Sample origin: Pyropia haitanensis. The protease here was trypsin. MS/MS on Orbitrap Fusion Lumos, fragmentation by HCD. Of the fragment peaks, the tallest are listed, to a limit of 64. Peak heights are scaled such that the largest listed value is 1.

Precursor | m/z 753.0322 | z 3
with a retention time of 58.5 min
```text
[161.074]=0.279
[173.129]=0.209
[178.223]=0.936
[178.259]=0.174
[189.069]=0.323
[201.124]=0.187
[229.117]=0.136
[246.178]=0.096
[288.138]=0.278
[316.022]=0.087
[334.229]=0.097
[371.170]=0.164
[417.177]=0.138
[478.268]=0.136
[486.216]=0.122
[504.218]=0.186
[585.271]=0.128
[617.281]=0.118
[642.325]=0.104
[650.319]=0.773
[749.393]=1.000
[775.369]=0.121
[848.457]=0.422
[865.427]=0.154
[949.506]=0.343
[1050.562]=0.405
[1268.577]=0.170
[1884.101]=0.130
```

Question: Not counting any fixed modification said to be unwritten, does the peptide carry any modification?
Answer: No.

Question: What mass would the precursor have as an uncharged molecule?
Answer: Result 2256.075 Da; calc: (m/z − 1.00728) × 3.

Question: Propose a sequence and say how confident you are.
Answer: GMVESTAVDVSMTTVVGDTMVK (0.99)

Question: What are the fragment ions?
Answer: 161.074 a2 | 173.129 internal TV-CO | 189.069 b2 | 201.124 internal TV | 229.117 internal VE | 246.178 y2 | 288.138 b3 | 417.177 b4 | 478.268 y4 | 504.218 b5 | 650.319 y6 | 749.393 y7 | 775.369 b8 | 848.457 y8 | 949.506 y9 | 1050.562 y10